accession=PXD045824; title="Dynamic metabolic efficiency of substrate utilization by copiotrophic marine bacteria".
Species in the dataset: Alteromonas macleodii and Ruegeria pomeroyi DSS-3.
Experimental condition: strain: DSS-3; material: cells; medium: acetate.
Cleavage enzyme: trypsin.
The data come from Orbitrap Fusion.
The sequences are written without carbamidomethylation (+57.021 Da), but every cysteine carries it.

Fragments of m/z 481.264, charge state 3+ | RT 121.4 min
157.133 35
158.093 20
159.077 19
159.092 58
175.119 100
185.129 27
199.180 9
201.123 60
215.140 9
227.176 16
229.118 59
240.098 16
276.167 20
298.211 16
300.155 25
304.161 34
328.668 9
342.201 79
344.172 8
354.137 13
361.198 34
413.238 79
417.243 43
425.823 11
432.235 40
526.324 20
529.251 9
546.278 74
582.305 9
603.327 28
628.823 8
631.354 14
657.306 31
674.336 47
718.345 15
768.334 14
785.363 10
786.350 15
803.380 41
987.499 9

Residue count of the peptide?
Number of residues: 12.

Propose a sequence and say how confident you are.
IDLLAIEQNAWR
Est. probability: 99%

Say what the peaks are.
175.119 y1, 342.201 b3, 413.238 internal DLLA, 546.278 y4, 201.123 a2, 229.118 b2, 159.092 Imm-W, 674.336 y5, 803.380 y6, 432.235 y3, 157.133 internal LA-CO, 361.198 y2, 657.306 y5-NH3, 185.129 internal LA, 526.324 b5, 158.093 y1-NH3, 298.211 internal LLA, 227.176 internal LL, 786.350 y6-NH3, 785.363 y6-H2O, 529.251 y4-NH3, 199.180 internal LL-CO, 987.499 y8, 344.172 y2-NH3

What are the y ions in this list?
y1, y2, y3, y4, y5, y6 and y8.

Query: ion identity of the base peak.
m/z 175.119 is due to y1, that is, the last residue (R), charge 1+.

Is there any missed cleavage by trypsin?
No missed cleavages.

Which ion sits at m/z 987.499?
m/z 987.499 is labelled y8, which refers to the last 8 residues (AIEQNAWR), charge 1+.